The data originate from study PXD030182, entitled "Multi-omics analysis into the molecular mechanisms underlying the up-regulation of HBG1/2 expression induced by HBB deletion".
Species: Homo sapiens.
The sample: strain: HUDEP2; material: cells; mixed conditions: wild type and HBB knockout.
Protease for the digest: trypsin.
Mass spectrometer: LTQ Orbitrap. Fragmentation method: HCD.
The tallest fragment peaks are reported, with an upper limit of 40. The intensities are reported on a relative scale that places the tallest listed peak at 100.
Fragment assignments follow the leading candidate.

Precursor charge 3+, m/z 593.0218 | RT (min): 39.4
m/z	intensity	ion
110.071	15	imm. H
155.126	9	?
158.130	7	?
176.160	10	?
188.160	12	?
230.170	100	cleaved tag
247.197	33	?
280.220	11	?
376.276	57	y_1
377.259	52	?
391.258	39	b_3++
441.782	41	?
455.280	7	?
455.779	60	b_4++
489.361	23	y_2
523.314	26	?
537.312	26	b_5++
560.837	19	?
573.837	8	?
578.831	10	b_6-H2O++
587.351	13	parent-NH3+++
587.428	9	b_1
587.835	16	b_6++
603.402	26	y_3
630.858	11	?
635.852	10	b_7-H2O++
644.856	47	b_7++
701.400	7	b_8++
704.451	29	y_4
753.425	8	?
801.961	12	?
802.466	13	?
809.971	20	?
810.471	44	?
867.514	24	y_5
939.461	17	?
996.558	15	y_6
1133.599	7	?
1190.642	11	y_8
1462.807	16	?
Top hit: [+229.1629]-K[+229.1629]GHEYTNIK[+229.1629]
How sure: 90%
Formula: C72[13C]12H136N17[15N]3O21 | Calculated mass: 1776.0503 Da | Bonds covered: 7 of 8 | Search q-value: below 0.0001 | Protein: Tyrosine-protein phosphatase non-receptor type 11 (PTPN11, Q06124) | Location: 538-546 | Taxon: Homo sapiens | Measured neutral mass: 1776.044 Da | Order taken from the database: G2-H3